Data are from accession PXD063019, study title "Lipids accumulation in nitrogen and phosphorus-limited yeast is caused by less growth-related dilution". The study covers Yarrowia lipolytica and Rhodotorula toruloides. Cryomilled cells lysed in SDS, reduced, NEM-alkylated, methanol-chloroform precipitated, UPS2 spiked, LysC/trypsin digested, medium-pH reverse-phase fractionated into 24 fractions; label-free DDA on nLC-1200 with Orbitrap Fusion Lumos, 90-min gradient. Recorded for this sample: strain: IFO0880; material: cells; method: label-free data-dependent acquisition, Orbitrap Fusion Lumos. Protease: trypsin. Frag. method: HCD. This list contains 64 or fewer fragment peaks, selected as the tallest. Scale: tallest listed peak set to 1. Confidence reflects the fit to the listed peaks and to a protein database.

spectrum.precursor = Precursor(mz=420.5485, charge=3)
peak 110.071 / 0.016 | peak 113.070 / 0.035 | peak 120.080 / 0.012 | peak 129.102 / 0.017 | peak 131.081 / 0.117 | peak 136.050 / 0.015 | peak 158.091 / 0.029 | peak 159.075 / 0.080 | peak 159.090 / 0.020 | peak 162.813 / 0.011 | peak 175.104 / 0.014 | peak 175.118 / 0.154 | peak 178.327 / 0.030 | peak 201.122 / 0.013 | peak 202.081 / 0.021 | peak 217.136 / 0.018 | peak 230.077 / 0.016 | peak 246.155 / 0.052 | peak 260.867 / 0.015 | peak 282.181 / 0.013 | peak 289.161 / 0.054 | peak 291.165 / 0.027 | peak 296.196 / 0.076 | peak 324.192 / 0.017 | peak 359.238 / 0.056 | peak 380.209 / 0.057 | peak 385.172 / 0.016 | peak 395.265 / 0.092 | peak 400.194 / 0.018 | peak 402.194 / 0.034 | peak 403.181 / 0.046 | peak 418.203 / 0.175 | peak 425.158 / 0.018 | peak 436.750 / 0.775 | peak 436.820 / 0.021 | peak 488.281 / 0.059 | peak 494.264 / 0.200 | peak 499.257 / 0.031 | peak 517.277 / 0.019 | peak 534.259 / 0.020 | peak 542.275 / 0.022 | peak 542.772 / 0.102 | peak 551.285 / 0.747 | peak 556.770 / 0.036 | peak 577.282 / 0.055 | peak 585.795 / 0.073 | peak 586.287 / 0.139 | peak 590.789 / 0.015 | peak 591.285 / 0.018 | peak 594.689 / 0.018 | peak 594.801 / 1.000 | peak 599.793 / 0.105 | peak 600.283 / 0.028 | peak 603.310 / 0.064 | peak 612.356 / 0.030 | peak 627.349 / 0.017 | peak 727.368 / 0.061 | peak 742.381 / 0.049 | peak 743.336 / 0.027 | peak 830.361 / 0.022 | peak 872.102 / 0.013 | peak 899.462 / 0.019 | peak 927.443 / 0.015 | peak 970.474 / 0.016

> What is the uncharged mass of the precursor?
Take the m/z, subtract 1.00728, multiply what remains by 3, and you get 1258.624 Da.

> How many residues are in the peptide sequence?
It contains 11 residues.

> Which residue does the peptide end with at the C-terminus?
Arginine (R)

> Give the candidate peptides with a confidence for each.
ASNDLRDELAR
Assignment confidence: firm
Close rivals: none in contention

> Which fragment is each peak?
175.118: y1+
246.155: y2+
359.238: y3+
488.281: y4+
603.310: y5+
380.209: y6++
436.750: y7++
494.264: y8++
551.285: y9++
594.801: y10++
159.075: b2+
158.091: y1-NH3+
586.287: y5-NH3+
742.381: y6-NH3+
542.275: y9-H2O++
542.772: y9-NH3++
585.795: y10-H2O++
534.259: b10-H2O++
131.081: a2+
202.081: SN internal
230.077: ND internal
499.257: NDLR internal